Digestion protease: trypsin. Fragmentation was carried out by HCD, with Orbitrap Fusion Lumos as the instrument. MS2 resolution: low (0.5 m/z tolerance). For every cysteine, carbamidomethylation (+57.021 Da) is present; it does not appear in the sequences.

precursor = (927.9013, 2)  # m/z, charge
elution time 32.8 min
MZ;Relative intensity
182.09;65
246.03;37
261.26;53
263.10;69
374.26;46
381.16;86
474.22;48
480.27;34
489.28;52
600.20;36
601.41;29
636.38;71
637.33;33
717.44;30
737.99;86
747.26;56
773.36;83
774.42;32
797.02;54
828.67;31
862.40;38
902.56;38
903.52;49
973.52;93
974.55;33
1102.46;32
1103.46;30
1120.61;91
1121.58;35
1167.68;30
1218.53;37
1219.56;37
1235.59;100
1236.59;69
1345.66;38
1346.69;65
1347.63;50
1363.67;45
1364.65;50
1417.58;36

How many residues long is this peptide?
15 residues.

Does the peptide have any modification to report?
Yes, it carries oxidation on M2.

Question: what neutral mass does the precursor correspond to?
M = (m/z − 1.00728) × 2 = 1853.788 Da.

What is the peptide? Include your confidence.
DM(+15.99)TQQDFAEHFDLNK - 0.99

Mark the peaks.
261.26	y2 +NK
374.26	y3 +L
489.28	y4 +D
636.38	y5 +F
773.36	y6 +H
902.56	y7 +E
973.52	y8 +A
1120.61	y9 +F
1235.59	y10 +D
1363.67	y11 +Q
797.02	y13++ +TQ
263.10	b2 +DM(+15.99)
474.22	b4-H2O
717.44	b6-H2O
637.33	y5 13C
774.42	y6 13C
974.55	y8 13C
1121.58	y9 13C
1236.59	y10 13C

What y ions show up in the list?
y2, y3, y4, y5, y6, y7, y8, y9, y10, y11 and y13.

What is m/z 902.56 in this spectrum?
The signal at m/z 902.56 corresponds to y7, namely the last 7 residues (EHFDLNK), charge 1+.

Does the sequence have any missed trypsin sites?
No site was missed.